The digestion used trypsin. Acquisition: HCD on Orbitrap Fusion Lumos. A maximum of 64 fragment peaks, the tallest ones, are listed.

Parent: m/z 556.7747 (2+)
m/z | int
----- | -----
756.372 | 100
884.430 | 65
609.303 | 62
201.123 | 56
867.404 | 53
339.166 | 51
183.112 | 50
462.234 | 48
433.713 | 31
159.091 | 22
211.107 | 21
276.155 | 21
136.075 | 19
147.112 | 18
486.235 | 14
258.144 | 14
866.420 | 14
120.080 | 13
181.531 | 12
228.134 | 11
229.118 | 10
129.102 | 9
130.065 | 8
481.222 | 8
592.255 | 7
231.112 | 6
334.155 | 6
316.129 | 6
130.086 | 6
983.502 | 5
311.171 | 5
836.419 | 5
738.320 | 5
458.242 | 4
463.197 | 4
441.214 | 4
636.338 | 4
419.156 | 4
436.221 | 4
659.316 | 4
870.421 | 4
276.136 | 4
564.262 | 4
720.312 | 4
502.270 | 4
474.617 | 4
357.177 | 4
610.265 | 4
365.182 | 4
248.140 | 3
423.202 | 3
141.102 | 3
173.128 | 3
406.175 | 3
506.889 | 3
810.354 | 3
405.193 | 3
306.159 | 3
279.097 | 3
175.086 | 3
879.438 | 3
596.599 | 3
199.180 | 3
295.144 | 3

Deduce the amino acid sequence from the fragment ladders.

Neutral precursor mass: 1111.535 Da, from m/z 556.7747 at charge 2+.

y ladder as read from the C-terminus, with water plus a proton (19.018) as the base:
y1 147.112: +128.094 = K
y2 276.155: +129.043 = E
y3 462.234: +186.079 = W
y4 609.303: +147.069 = F
y5 756.372: +147.069 = F
y6 884.430: +128.058 = Q
y7 983.502: +99.072 = V
From the end of the y ladder to the whole peptide (MH+): 129.04 = E

From the N-terminus, the b series, with one proton (1.007) as its origin:
b2 229.118: +228.111 = maybe D + L/I, or E + V, or M + P; order not shown
b3 357.177: +128.059 = Q

The peptide matched here is EVQFFWEK; its mass is calculated as 1111.534 Da.

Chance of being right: 0.99
Assigned peaks:
* 147.112 = y1+
* 276.155 = y2+
* 462.234 = y3+
* 609.303 = y4+
* 756.372 = y5+
* 884.430 = y6+
* 983.502 = y7+
* 229.118 = b2+
* 357.177 = b3+
* 129.102 = y1-H2O+
* 130.086 = y1-NH3+
* 258.144 = y2-H2O+
* 866.420 = y6-H2O+
* 867.404 = y6-NH3+
* 433.713 = y6-H2O++
* 211.107 = b2-H2O+
* 339.166 = b3-H2O+
* 486.235 = b4-H2O+
* 201.123 = a2+
* 228.134 = internal VQ
* 248.140 = internal QF-CO
* 276.136 = internal QF
* 295.144 = internal FF
* 306.159 = internal FW-CO
* 316.129 = internal WE
* 334.155 = internal FW
* 423.202 = internal QFF
* 463.197 = internal FWE
* 481.222 = internal FFW
* 610.265 = internal FFWE
* 120.080 = imm(F)
* 159.091 = imm(W)